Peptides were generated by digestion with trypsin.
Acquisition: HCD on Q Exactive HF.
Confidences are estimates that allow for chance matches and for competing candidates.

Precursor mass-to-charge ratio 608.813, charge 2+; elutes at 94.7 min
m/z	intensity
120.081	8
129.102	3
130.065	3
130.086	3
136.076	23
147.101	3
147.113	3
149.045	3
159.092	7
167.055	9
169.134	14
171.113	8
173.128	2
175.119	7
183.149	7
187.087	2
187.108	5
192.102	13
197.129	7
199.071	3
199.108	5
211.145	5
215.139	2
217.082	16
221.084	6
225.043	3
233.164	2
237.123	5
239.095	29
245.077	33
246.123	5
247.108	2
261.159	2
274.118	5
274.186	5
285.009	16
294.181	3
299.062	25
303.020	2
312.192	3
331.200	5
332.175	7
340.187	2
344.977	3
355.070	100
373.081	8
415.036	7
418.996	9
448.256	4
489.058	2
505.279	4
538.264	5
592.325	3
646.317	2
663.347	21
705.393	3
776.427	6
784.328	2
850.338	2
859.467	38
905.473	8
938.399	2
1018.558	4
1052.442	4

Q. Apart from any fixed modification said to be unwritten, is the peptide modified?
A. Negative.

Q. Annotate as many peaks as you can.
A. y1 at 175.119, y2 at 274.186, y5 at 663.347, y5++ at 332.175, y7 at 859.467, b2 at 245.077, y5-NH3 at 646.317, a2 at 217.082, int. PVP at 294.181, int. EIP at 340.187, imm Y at 136.076

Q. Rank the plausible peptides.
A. DEIPVPYEVR (confidence 98%)

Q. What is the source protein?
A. Lebercilin domain-containing protein (CHLRE_14g612750v5, A0A2K3CXC7), residues 321 to 330.

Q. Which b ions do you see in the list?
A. b2.